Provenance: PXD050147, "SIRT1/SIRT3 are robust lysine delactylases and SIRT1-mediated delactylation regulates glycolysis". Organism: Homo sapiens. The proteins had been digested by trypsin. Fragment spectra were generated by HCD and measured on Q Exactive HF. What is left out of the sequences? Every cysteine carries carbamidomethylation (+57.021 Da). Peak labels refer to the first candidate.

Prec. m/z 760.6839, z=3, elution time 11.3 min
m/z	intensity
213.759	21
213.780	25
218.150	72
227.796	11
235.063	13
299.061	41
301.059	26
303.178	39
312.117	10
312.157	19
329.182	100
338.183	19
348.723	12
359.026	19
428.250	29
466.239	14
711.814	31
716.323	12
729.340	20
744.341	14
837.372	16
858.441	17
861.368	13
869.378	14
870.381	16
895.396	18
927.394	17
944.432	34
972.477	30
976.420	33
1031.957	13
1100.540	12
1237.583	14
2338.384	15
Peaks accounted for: 303.18 y(2); 312.16 b(2)-17; 329.18 b(2); 428.25 b(3); 711.81 b(11)^2+; 858.44 y(7); 869.38 y(14)^2+; 944.43 y(16)-64^2+; 972.48 y(8); 976.42 y(16)^2+; 1031.96 y(17)-17^2+; 1100.54 y(9); 1237.58 y(10)
Assignment: K(+72.02)QVDSEHM(+15.99)HQNVPTEEQR (confidence 0.40)